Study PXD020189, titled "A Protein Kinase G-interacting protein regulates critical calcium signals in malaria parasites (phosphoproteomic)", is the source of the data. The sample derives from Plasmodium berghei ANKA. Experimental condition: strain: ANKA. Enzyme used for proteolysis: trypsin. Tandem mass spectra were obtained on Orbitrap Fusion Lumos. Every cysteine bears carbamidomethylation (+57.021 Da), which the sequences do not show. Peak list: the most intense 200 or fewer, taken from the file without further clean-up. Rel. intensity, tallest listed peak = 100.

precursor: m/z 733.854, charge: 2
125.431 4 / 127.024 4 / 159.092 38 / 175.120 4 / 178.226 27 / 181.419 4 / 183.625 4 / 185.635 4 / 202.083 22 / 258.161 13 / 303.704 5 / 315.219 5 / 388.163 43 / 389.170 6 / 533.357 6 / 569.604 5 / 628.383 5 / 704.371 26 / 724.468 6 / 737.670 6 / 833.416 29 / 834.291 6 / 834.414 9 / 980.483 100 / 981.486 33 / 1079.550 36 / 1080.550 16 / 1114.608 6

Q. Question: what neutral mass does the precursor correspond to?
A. 1465.693 Da, calculated as (m/z − 1.00728) × 2.

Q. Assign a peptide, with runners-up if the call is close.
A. {"SNWVFESNSQIR": "99%"}

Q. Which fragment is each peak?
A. y1 +R (175.120); y6 (704.371); y7 +E (833.416); y8 +F (980.483); y9 +V (1079.550); b2 +SN (202.083); b3 +W (388.163); immonium W (159.092); y7 isotope (834.414); y8 isotope (981.486); y9 isotope (1080.550)

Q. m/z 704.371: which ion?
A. The ion observed at m/z 704.371 is y6. It represents the last 6 residues (SNSQIR), charge 1+.

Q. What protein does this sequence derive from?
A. LCCL domain-containing protein (PBANKA_1300700, A0A509API0), residues 262 to 273.